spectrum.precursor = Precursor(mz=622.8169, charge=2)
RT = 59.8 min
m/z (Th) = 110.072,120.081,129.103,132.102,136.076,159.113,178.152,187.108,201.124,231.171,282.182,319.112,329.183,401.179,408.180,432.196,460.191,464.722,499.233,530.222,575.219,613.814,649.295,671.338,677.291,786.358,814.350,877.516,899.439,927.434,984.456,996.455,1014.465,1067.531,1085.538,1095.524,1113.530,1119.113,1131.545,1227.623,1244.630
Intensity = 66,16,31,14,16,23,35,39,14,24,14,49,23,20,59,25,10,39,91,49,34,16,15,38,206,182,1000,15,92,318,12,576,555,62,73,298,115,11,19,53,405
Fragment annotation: 132.102 -> y(1) +I, 231.171 -> y(2) +V, 401.179 -> b(3) +RED, 530.222 -> b(4) +E, 677.291 -> b(5) +F, 814.350 -> b(6) +H, 927.434 -> b(7) +I, 1014.465 -> b(8) +S, 1113.530 -> b(9) +V, 996.455 -> b(8)-H2O, 1095.524 -> b(9)-H2O, 649.295 -> a(5), 786.358 -> a(6), 899.439 -> a(7), 1085.538 -> a(9), 613.814 -> parent-H2O 2+, 1244.630 -> parent, 159.113 -> internal SV-CO, 187.108 -> internal SV, 201.124 -> internal IS, 110.072 -> immonium H, 120.081 -> immonium F
Likeliest peptide: REDEFHISVI, 0.99
Molecular formula: C55H85N15O18
Theoretical neutral mass: 1243.6197 Da
Error: -0.4 ppm
Matched intensity: 87%
Backbone bonds with an ion: 7 of 9
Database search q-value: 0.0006
Protein's organism: Homo sapiens
Precursor neutral mass: 1243.619 Da

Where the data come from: In terms of species, the sample is from Homo sapiens. Sample details: strain: ECN90 beta-cell line; material: pancreatic beta cells; treatment: interferon-alpha; fraction: odd HPLC fractions pool. A protease was not used on the sample before the peptides were measured. MS used: Q Exactive HF.